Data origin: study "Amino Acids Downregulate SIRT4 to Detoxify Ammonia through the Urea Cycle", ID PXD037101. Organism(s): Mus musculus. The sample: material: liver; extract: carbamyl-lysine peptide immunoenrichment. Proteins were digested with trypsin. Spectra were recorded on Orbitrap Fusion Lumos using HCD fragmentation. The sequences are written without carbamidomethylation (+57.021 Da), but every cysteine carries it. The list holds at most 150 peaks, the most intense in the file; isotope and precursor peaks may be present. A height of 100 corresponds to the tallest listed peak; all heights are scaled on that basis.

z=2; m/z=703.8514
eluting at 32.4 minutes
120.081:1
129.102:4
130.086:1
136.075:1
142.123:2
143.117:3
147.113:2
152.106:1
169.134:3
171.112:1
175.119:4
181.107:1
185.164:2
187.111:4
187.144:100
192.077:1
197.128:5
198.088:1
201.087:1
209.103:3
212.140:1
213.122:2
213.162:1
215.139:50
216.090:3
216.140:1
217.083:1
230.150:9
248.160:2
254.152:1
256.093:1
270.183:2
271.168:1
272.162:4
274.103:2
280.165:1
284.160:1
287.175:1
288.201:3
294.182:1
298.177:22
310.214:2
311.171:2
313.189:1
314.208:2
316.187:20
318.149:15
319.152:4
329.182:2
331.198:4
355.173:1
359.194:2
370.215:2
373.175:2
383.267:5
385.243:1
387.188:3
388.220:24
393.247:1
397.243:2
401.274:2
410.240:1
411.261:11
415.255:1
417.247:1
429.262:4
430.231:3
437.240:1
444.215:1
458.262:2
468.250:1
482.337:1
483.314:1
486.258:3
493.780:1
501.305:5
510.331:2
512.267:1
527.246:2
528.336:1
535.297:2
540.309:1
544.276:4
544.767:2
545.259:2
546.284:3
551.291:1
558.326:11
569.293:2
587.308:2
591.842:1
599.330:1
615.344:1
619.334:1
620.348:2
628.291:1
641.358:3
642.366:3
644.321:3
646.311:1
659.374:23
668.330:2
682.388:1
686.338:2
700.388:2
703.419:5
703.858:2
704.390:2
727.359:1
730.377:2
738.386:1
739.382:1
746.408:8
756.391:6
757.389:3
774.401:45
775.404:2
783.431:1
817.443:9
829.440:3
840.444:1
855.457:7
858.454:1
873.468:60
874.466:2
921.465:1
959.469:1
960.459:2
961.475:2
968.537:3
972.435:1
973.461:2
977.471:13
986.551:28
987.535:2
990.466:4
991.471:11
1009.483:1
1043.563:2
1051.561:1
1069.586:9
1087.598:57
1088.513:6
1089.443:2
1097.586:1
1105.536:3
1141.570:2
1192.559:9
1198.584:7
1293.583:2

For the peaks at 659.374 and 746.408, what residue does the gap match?
The observed gap, 87.034, agrees with the residue mass of serine (S), 87.032.

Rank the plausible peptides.
  LTSQCASLEELR (0.99)

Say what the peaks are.
175.119 is y1, 187.144 is a2, 197.128 is b2-H2O, 215.139 is b2, 254.152 is int. ASL-H2O, 272.162 is int. ASL, 284.160 is b3-H2O, 288.201 is y2, 417.247 is y3, 430.231 is b4, 546.284 is y4, 641.358 is y5-H2O, 659.374 is y5, 746.408 is y6, 817.443 is y7, 959.469 is y8-H2O, 960.459 is y8-NH3, 972.435 is b9-H2O, 977.471 is y8, 990.466 is b9, 1088.513 is y9-NH3, 1105.536 is y9, 1192.559 is y10

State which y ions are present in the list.
y1, y2, y3, y4, y5, y6, y7, y8, y9 and y10.

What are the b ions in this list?
b2, b4 and b9.

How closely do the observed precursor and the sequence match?
From the calculated m/z, 703.8508, an error of +0.8 ppm follows.

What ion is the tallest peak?
m/z: 187.144 | Ion: a2 | Description: the first 2 residues (LT), charge 1+, minus CO